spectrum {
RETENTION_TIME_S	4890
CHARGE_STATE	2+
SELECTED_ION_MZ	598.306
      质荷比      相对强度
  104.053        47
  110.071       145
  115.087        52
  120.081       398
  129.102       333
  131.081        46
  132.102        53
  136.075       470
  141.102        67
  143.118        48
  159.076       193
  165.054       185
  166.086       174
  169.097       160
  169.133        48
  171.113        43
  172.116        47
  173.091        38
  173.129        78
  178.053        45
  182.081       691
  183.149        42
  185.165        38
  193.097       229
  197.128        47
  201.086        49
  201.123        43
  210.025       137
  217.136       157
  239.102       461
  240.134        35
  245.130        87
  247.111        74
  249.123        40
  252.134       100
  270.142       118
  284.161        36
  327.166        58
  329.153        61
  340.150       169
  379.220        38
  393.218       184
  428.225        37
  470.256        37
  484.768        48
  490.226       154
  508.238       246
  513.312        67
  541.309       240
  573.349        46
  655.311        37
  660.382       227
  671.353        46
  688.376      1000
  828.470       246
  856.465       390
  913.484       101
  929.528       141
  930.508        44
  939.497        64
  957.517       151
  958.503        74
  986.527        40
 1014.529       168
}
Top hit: DGRVLFPATGY
Conf.: near certain
Modifications: none
Bond coverage: 8 of 10
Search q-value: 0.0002
Protein: Fatty acid synthase (FASN, P49327)
Protein's organism: Homo sapiens
Observed mass: 1194.597 Da
Stretches of unproven order: D1-R3
Annotation:
182.081: y1
239.102: y2
340.150: y3
508.238: y5
655.311: y6
329.153: b3
428.225: b4
541.309: b5
688.376: b6
393.218: b7^2+
856.465: b8
957.517: b9
1014.529: b10
490.226: y5-H2O
671.353: b6-NH3
939.497: b9-H2O
470.256: b9-H2O^2+
513.312: a5
660.382: a6
828.470: a8
131.081: TG-CO internal
141.102: PA-CO internal
159.076: TG internal
169.097: PA internal
173.091: AT internal
245.130: FP internal
252.134: PAT-H2O internal
270.142: PAT internal
327.166: PATG internal
120.081: F immonium
136.075: Y immonium

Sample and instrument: The sample comes from Homo sapiens. Sample conditions: material: prefrontal cortex, sarkosyl-insoluble filament extract; clinical group: FTLD-TDP type C; extract: sarkosyl-insoluble, chymotrypsin digest; fraction: 4. Enzymatic digestion was performed using chymotrypsin. Setup: Q Exactive Plus, HCD.